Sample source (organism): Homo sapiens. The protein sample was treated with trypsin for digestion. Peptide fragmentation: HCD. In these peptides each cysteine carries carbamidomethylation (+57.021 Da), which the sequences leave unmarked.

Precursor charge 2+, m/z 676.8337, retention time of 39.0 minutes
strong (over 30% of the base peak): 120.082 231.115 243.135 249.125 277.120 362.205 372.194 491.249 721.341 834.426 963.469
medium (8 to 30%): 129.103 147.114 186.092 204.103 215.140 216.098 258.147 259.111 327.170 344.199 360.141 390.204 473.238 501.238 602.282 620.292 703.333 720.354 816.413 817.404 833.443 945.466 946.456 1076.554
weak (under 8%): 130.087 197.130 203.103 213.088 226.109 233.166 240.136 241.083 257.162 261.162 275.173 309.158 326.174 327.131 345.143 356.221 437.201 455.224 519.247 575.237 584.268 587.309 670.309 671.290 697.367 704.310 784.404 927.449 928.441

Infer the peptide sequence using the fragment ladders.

Precursor neutral mass is 1351.653 Da (m/z 676.8337, charge state 2+).

Stepping through the y ions from the C-terminus, beginning from water plus a proton (19.018):
y1 147.114: +128.096 = K
y2 275.173: +128.059 = Q
y3 362.205: +87.032 = S
y4 491.249: +129.044 = a mass that would fit E
y5 620.292: +129.043 = E
y6 721.341: +101.049 = T
y7 834.426: +113.085 = L/I
y8 963.469: +129.043 = E
y9 1076.554: +113.085 = L/I
Difference between MH+ and the last y ion: 276.11 = maybe E + F; order not shown

The b ladder begins at 1.007 (a proton) and is read from the N-terminus:
b2 277.120: +276.113 = maybe E + F; order not shown
b3 390.204: +113.084 = L/I
b4 519.247: +129.043 = E

Sequence with mass gaps: [276.113 Da]LELTE[129.044 Da]SQK. Each L may be isoleucine.

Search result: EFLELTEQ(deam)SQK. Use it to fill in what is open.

EF accounts for the 276.113 gap (calc. 276.111).
Q(deam) accounts for the 129.044 gap (calc. 129.043).
Peptide mass: 1351.651 Da (calculated).

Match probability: 99%
Assigned peaks:
m/z 721.34: y6
m/z 249.13: a2
m/z 834.43: y7
m/z 243.14: LE internal
m/z 362.21: y3
m/z 963.47: y8
m/z 372.19: b3-H2O
m/z 277.12: b2
m/z 491.25: y4
m/z 120.08: immonium F
m/z 620.29: y5
m/z 1076.55: y9
m/z 473.24: y4-H2O
m/z 215.14: LT internal
m/z 259.11: b2-H2O
m/z 945.47: y8-H2O
m/z 344.20: y3-H2O
m/z 501.24: b4-H2O
m/z 390.20: b3
m/z 258.15: y2-NH3
m/z 816.41: y7-H2O
m/z 602.28: y5-H2O
m/z 216.10: SQ internal
m/z 360.14: TEQ(deam) internal
m/z 147.11: y1
m/z 129.10: y1-H2O
m/z 817.40: y7-NH3
m/z 703.33: y6-H2O
m/z 197.13: LT-H2O internal
m/z 275.17: y2
m/z 130.09: y1-NH3
m/z 233.17: FL-CO internal
m/z 356.22: LEL internal
m/z 257.16: y2-H2O
m/z 327.13: Q(deam)SQ-H2O internal
m/z 261.16: FL internal
m/z 519.25: b4
m/z 704.31: y6-NH3
m/z 345.14: Q(deam)SQ internal